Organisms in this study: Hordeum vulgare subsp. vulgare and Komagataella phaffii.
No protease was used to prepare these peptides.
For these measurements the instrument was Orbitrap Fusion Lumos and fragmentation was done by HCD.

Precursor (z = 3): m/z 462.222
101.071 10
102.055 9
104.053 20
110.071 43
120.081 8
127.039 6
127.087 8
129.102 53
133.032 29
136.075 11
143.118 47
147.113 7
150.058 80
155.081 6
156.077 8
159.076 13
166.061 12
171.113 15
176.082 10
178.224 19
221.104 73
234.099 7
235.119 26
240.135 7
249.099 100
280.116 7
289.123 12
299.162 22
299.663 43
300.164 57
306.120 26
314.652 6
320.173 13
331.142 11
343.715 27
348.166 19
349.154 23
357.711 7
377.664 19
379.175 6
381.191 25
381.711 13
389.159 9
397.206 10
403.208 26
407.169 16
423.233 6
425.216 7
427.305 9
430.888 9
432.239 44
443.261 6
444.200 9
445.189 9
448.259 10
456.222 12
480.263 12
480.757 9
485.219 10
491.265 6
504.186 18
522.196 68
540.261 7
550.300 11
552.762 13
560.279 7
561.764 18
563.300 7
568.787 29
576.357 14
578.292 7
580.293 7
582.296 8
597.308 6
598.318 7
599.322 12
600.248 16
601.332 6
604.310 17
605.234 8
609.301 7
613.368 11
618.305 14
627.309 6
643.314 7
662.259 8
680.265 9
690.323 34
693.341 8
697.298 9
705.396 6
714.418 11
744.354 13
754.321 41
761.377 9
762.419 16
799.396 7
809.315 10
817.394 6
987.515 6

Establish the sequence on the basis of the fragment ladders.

The precursor appears at m/z 462.222 with charge 3+; its neutral mass is 1383.644 Da.

From a start of water plus a proton (19.018), the y ions read from the C-terminal end:
y1 150.058: +131.040 = M
y 448.259: +298.201 = residues not identified by this step
y 576.357: +128.098 = K
y 705.396: +129.039 = E
y 762.419: +57.023 = G
Between the last y ion and the whole peptide (MH+): 622.23 = residues not identified by this step

b ladder as read from the N-terminus, with a proton (1.007) as the base:
b2 249.099: +248.092 = a gap consistent with M(+15.99) + T
b3 306.120: +57.021 = G
b4 407.169: +101.049 = T
b5 522.196: +115.027 = D
b7 680.265: +158.069 = a gap consistent with A + S, or G + T
b8 809.315: +129.050 = E

Given the precursor mass, the b ion at 522.196 and the y ion at 762.419 break bonds that are 101.04 apart: T

So far the sequence reads <gap 248.092>GTDTGEK<gap 298.201>M, with masses in place of the unread parts.

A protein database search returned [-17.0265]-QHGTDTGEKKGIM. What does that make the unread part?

The gap of 248.092 is [-17.0265]-QH, calculated 248.091.
The gap of 298.201 is KGI, calculated 298.200.
Calculated mass 1383.645 Da; observed 1383.644 Da.

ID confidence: almost certain, 99%
Annotation: imm Q (101.071) | imm E (102.055) | imm M (104.053) | imm H (110.071) | internal GI-CO (143.118) | y1 (150.058) | internal GT (159.076) | internal GI (171.113) | a2 (221.104) | b2 (249.099) | b3 (306.120) | a4 (379.175) | y7++ (381.711) | b4-H2O (389.159) | b4 (407.169) | y8-H2O++ (423.233) | internal KKGI (427.305) | y8++ (432.239) | internal GEKK (443.261) | y4 (448.259) | p-H2O+++ (456.222) | b5-H2O (504.186) | b5 (522.196) | b11-H2O++ (552.762) | y11-NH3++ (560.279) | b11++ (561.764) | y11++ (568.787) | y5 (576.357) | b6-H2O (605.234) | b12-H2O++ (609.301) | b12++ (618.305) | b7-H2O (662.259) | b7 (680.265) | y6 (705.396) | y7 (762.419) | b8 (809.315)